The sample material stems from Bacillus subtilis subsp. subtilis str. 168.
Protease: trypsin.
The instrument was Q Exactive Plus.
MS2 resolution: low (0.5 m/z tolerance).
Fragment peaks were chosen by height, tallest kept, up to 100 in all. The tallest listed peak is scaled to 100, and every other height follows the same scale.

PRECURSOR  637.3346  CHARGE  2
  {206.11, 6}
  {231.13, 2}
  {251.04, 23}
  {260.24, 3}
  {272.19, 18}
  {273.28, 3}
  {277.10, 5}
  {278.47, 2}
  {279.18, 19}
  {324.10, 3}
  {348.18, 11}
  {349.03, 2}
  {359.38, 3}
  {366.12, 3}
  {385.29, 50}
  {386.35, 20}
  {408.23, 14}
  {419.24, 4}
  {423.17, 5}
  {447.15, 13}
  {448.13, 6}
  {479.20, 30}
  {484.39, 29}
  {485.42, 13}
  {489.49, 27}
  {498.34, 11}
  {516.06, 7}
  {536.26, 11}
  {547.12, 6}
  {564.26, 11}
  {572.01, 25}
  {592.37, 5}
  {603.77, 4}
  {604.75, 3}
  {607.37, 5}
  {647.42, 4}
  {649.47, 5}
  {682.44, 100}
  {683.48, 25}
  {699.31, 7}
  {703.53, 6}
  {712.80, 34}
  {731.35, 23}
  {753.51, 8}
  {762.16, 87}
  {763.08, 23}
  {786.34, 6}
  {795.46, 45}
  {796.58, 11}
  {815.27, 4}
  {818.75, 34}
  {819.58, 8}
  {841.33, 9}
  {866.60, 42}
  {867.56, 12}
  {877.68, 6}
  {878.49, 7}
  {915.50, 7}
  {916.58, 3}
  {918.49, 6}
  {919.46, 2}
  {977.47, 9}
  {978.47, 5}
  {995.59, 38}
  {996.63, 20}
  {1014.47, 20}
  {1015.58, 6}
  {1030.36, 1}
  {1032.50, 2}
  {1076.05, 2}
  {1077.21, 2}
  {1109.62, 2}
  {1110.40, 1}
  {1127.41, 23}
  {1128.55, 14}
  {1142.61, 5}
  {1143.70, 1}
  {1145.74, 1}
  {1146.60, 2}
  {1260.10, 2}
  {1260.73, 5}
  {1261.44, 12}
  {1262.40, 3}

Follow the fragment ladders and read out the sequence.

Precursor m/z 637.3346 at 2+ works out to 1272.655 Da neutral mass.

Take water plus a proton (19.018) as the start and read the y series from the C-terminus:
y2 260.24: +241.22 = a gap, perhaps K/Q + L/I
y3 359.38: +99.14 = V
y(n) 682.44: +323.06 = a gap, perhaps C(+57.02) + Y, or H + W
y(n) 795.46: +113.02 = L/I
y(n) 866.60: +71.14 = A
y(n) 995.59: +128.99 = E
y(n) 1142.61: +147.02 = F
Subtracting the last y ion from MH+: 131.05 = M

Reading the b ions from the N-terminus, with a proton (1.007) as the start:
b2 279.18: +278.17 = a gap, perhaps D + Y, or F + M, or M + M(+15.99)
b3 408.23: +129.05 = E
b4 479.20: +70.97 = A
b5 592.37: +113.17 = L/I
b6 649.47: +57.10 = G
b7 786.34: +136.87 = H
b8 915.50: +129.16 = E
b9 1014.47: +98.97 = V
From the end of the b ladder to the whole peptide (MH+, less water): 241.18 = a gap, perhaps K/Q + L/I

The steps fix MFEALGHEV<241.22>, where a mass stands for residues that they leave open. Leu and Ile weigh the same, so both are written L.

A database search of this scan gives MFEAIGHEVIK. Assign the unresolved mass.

IK weighs 241.179, for the gap of 241.22.
Whole peptide: calculated 1272.654 Da, measured 1272.655.

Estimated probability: 99%
Identified fragments: a2 (251.04), y2 (260.24), b2 (279.18), y3 (359.38), b3 (408.23), b4 (479.20), y9-H2O²⁺ (489.49), y9²⁺ (498.34), b10²⁺ or a5 (564.26), y10²⁺ (572.01), b5 (592.37), y5-H2O (607.37), b6 (649.47), y6 (682.44), y6 M+1 (683.48), b7 (786.34), y7 (795.46), y7 M+1 (796.58), y8 (866.60), y8 M+1 (867.56), b8 (915.50), b8 M+1 (916.58), y9-H2O (977.47), y9 (995.59), y9 M+1 (996.63), b9 (1014.47), b9 M+1 (1015.58), b10-H2O (1109.62), y10 (1142.61), y10 M+1 (1143.70)